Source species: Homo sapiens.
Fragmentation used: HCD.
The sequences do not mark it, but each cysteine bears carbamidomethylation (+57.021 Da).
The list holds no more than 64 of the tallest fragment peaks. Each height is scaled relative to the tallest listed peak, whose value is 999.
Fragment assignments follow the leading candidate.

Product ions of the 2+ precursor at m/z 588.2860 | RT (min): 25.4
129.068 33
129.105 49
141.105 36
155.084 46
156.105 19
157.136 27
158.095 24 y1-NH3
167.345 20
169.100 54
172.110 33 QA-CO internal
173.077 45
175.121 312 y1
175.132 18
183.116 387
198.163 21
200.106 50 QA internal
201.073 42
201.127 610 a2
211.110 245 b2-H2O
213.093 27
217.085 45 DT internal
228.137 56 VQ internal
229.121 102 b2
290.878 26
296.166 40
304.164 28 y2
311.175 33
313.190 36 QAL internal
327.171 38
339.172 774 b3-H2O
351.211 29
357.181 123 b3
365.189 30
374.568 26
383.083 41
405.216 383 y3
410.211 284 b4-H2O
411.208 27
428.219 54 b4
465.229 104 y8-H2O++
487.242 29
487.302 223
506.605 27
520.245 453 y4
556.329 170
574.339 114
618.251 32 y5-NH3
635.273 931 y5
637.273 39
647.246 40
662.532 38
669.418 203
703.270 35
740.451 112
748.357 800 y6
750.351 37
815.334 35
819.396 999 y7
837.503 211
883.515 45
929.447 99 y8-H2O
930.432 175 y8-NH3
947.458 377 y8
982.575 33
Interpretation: EVQALDDTER (99%)
Elemental formula: C47H78N14O21; Calculated mass: 1174.5466 Da; Bond coverage: 8 of 9; Organism: Homo sapiens; Observed mass: 1174.557 Da; Order not shown by the fragments: E1-V2